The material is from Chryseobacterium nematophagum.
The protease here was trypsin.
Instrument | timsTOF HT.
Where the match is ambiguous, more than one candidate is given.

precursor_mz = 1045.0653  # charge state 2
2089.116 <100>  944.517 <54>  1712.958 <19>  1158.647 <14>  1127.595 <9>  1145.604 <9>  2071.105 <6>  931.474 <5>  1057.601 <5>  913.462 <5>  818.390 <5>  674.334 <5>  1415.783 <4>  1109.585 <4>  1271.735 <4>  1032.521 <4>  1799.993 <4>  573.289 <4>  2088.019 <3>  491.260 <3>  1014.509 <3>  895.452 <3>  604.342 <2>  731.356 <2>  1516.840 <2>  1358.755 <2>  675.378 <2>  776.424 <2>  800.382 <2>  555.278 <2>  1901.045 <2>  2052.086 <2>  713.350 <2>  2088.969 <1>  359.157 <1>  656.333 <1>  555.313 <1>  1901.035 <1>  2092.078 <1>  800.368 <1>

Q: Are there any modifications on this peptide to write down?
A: Negative.

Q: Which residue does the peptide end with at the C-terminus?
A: Arginine, R.

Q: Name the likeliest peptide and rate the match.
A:
#1 STTSPVTGSITIPATALSGATR (prob. 99%)

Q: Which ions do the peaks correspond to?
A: y5+ (491.260), y6+ (604.342), y7+ (675.378), y8+ (776.424), y10+ (944.517), y11+ (1057.601), y12+ (1158.647), y13+ (1271.735), y14+ (1358.755), y15+ (1415.783), y16+ (1516.840), y18+ (1712.958), y19+ (1799.993), y20+ (1901.035), b6+ (573.289), b7+ (674.334), b8+ (731.356), b9+ (818.390), b10+ (931.474), b11+ (1032.521), b12+ (1145.604), b4-H2O+ (359.157), b6-H2O+ (555.278), b8-H2O+ (713.350), b9-H2O+ (800.382), b10-H2O+ (913.462), b11-H2O+ (1014.509), b12-H2O+ (1127.595), precursor+ (2089.116), internal PVTGSI (555.313)

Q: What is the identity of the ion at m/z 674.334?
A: m/z 674.334, ion b7+, the first 7 residues (STTSPVT), charge 1+.

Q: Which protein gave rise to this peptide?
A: T9SS C-terminal target domain-containing protein (D1632_11050, A0A3M7LD22), residues 839 to 860; it is shared, with other genes numbering 1.

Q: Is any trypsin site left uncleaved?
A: Missed sites: 0.